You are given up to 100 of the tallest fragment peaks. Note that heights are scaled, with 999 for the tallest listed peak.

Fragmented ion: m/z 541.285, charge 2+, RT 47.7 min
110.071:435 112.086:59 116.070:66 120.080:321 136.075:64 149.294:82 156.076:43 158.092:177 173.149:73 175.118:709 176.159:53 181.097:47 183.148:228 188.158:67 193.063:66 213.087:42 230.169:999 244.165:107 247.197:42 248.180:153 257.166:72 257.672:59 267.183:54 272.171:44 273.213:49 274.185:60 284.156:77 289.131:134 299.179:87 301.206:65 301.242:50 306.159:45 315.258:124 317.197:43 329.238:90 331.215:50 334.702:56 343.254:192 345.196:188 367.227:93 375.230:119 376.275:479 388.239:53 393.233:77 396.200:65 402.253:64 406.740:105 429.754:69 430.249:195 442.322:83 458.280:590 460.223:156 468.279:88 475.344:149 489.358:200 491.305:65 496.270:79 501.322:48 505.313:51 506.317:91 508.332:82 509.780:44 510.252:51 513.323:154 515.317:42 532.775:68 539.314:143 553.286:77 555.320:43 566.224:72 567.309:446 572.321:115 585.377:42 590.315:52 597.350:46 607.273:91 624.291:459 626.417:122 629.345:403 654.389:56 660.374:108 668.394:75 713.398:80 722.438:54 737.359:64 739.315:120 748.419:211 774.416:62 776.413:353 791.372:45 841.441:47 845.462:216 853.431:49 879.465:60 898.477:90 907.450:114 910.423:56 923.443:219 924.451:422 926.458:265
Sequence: [TMT6plex]-IDNGFMR (0.98)
Elemental formula: C44[13C]4H77N12[15N]O13S
Explained intensity: 39%
Bonds covered: 6 of 6
Observed mass: 1080.555 Da
Peptide ends: one end was not made by the enzyme
Residues the ladder does not order: none
Peak identities:
m/z 230.169: whole tag
m/z 175.118: y1
m/z 458.280: b2
m/z 624.291: y5
m/z 629.345: b4
m/z 776.413: b5
m/z 120.080: Imm-F
m/z 748.419: a5
m/z 343.254: b1
m/z 158.092: y1-NH3
m/z 289.131: y2-NH3
m/z 315.258: a1
m/z 739.315: y6
m/z 572.321: b3
m/z 907.450: b6
m/z 532.775: precursor-NH3²⁺
m/z 112.086: Imm-R-NH3
m/z 510.252: y4
m/z 306.159: y2

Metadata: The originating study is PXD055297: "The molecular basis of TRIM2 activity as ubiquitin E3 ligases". Species in the dataset: Homo sapiens and Mus musculus. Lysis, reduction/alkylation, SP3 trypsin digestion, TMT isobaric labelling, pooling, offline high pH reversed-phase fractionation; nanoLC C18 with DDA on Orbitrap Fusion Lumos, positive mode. Recorded for this sample: method: TMT isobaric labelling, high pH reversed-phase fractionation, nanoLC-MS/MS DDA; fraction: fraction 11. For digestion, trypsin was used. Method used for fragmentation: HCD.